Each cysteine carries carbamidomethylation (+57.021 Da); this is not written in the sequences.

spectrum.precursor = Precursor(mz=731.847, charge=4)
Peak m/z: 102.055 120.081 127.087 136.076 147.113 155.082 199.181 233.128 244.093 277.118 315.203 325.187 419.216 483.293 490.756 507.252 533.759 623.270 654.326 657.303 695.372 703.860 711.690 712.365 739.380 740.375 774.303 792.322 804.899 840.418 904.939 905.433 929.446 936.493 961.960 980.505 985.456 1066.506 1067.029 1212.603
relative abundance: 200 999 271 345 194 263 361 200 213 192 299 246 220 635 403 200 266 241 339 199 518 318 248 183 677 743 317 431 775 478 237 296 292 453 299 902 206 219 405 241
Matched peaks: 102.055 E immonium | 127.087 a2 | 136.076 Y immonium | 155.082 b2 | 244.093 int(NE) | 325.187 int(PLN) | 507.252 y5 | 533.759 y10²⁺ | 654.326 y12²⁺ | 703.860 y13²⁺ | 711.690 y20³⁺ | 739.380 y14²⁺ | 774.303 b9-H2O | 792.322 b9 | 804.899 y15²⁺ | 840.418 y16²⁺ | 904.939 y17²⁺ | 905.433 y17²⁺ isotope | 929.446 y9 | 961.960 y18²⁺ | 1066.506 y10 | 1067.029 y20²⁺
Leading candidate: GPYGSGDSAPLNEAMAVLQHHDAVSGTSR
Match confidence: 0.90
Not ruled out: none found
Modifications: none
Chemical formula: C122H190N38O44S
Calculated monoisotopic mass: 2923.3519 Da
Share of listed intensity explained: 50%
Cleavages seen: 12 of 28
Protein: Lysosomal alpha-mannosidase (MAN2B1, O00754)
Protein's organism: Homo sapiens
Observed mass: 2923.359 Da
Likely co-fragmented peptide: LDHINFPVFEPSTPDPAPAK, 3+, precursor 731.38. Ions: 147.113 y1 | 315.203 y3 | 483.293 y5 | 695.372 y7 | 740.375 b6 | 936.493 b8 | 980.505 y10 | 1212.603 b10

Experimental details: The sample is from Homo sapiens. Sample conditions: material: cell line; strain: OVISE. Fragment ions were generated by HCD.